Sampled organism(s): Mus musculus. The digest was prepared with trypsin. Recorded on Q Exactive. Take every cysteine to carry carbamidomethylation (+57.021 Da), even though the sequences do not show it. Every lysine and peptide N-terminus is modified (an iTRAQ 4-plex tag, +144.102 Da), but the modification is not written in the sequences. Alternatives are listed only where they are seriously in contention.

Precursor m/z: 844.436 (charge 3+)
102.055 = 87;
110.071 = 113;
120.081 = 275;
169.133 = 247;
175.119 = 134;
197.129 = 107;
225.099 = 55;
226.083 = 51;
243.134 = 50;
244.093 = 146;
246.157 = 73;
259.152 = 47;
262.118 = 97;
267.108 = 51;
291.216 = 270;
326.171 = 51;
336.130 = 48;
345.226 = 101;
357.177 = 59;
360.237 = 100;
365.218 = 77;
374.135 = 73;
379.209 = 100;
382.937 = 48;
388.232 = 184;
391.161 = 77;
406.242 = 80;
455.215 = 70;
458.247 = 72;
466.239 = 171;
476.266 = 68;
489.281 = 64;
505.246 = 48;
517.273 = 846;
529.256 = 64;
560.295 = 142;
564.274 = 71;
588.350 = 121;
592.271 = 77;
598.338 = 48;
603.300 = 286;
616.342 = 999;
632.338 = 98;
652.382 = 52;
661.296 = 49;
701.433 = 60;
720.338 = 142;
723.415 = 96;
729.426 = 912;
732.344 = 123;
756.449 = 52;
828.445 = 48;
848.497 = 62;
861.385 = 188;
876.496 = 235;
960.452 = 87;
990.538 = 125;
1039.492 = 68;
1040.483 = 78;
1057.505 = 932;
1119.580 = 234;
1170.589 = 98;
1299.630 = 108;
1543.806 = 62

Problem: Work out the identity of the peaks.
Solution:
* 175.119 = y1
* 379.209 = y3
* 466.239 = y4
* 603.300 = y5
* 732.344 = y6
* 861.385 = y7
* 960.452 = y8
* 1057.505 = y9
* 529.256 = y9^2
* 1170.589 = y10
* 1299.630 = y11
* 388.232 = b3
* 517.273 = b4
* 616.342 = b5
* 729.426 = b6
* 876.496 = b7
* 990.538 = b8
* 1119.580 = b9
* 1039.492 = y9-18
* 1040.483 = y9-17
* 360.237 = a3
* 489.281 = a4
* 588.350 = a5
* 701.433 = a6
* 848.497 = a7
* 169.133 = int PV-28
* 197.129 = int PV
* 225.099 = int HS
* 226.083 = int NE-18
* 243.134 = int EL
* 244.093 = int NE
* 262.118 = int FN
* 267.108 = int EH
* 326.171 = int PVE
* 357.177 = int NEL
* 391.161 = int FNE
* 455.215 = int PVEE
* 592.271 = int PVEEH
* 102.055 = imm(E)
* 110.071 = imm(H)
* 120.081 = imm(F)

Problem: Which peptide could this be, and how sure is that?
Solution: SGVEVLFNELEIPVEEHSFGR
Estimated confidence: 99%
Other candidates: n/a